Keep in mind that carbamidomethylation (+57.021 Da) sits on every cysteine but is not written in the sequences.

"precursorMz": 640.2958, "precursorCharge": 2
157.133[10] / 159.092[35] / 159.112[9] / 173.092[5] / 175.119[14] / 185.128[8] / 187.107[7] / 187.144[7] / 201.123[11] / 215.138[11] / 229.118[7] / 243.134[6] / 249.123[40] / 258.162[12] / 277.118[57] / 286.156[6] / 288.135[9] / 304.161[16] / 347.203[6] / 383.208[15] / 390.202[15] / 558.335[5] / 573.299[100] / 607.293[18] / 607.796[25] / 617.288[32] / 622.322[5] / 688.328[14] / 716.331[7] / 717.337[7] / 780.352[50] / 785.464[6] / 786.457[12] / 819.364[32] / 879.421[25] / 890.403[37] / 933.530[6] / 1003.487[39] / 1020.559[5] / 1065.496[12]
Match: FELAMDPETAR (fairly high, 90%)
PTMs: none; Molecular formula: C55H86N14O19S; Calculated monoisotopic mass: 1278.5914 Da; Intensity explained: 53%; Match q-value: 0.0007; Protein match: Phosphomethylpyrimidine synthase (thiC, O67259); Location: 395-405; Specificity: one end was not made by the enzyme; Stretches of unproven order: F1-E2, P7-E8, T9-A10
Peak identities: 573.30 (y_5), 277.12 (b_2), 249.12 (a_2), 1003.49 (y_9), 890.40 (y_8), 819.36 (y_7), 390.20 (b_3), 688.33 (y_6), 175.12 (y_1), 215.14 (internal EL-CO), 157.13 (internal LA-CO), 185.13 (internal LA), 347.20 (y_3), 243.13 (internal EL), 173.09 (internal TA)

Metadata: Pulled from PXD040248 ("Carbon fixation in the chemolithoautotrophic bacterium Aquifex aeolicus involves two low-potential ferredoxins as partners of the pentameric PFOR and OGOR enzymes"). Species sampled: Aquifex aeolicus. Sample conditions: strain: VF5; material: cells; medium: SME mineral medium with thiosulfate under H2/CO2; time: late exponential phase; extract: total protein extract (5% SDS), S-Trap digestion. Proteins were subjected to digestion with trypsin. The fragmentation method was HCD, and the measurements were made on Q Exactive.